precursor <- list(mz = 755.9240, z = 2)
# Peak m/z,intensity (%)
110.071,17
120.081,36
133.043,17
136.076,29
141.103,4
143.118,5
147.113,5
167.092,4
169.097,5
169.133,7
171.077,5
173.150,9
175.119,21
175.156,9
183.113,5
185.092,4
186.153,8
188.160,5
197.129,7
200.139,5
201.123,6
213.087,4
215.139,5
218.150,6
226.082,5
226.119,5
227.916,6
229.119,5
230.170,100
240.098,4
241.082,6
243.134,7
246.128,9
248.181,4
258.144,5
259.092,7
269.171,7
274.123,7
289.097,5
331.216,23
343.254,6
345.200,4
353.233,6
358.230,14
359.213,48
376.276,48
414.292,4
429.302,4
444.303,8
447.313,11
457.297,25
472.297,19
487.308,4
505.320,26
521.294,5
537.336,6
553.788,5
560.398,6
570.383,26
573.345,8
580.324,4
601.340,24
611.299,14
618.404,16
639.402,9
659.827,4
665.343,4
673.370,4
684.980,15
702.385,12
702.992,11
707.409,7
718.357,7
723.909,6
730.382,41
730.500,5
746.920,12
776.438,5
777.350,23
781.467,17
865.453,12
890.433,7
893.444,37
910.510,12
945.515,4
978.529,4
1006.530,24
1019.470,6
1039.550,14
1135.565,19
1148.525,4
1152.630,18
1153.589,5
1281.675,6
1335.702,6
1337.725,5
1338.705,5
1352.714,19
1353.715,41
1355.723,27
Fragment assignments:
y1 +K[TMT6plex] 376.276
y2 +E 505.320
y3 +L 618.404
y4 +Y 781.467
y5 +E 910.510
y6 +E 1039.550
y7 +L 1152.630
b1 +[TMT6plex]-E 359.213
b2 +L 472.297
b3 +E 601.340
b4 +E 730.382
b5 +Y 893.444
b6 +L 1006.530
b7 +E 1135.565
y2-H2O 487.308
a1 331.216
a2 444.303
a3 573.345
a4 702.385
a5 865.453
a6 978.529
prec-H2O++ 746.920
imm. Y 136.076
cleaved tag 230.170
Candidate sequences:
1. [TMT6plex]-ELEEYLEK[TMT6plex]: 99%
PTMs: a TMT 6/10/11-plex tag on the N-terminus and a TMT 6/10/11-plex tag on K8 | Precursor mass error: +0.1 ppm | Backbone bonds with an ion: 7 of 7 | From protein: Cleavage and polyadenylation specificity factor subunit 2 (CPSF2, Q9P2I0) | Position in protein: 391-398 | Taxon: Homo sapiens

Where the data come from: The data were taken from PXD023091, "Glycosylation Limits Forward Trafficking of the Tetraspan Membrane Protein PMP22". Taxonomy: Homo sapiens. Proteolysis was carried out with trypsin. Fragmentation method: HCD.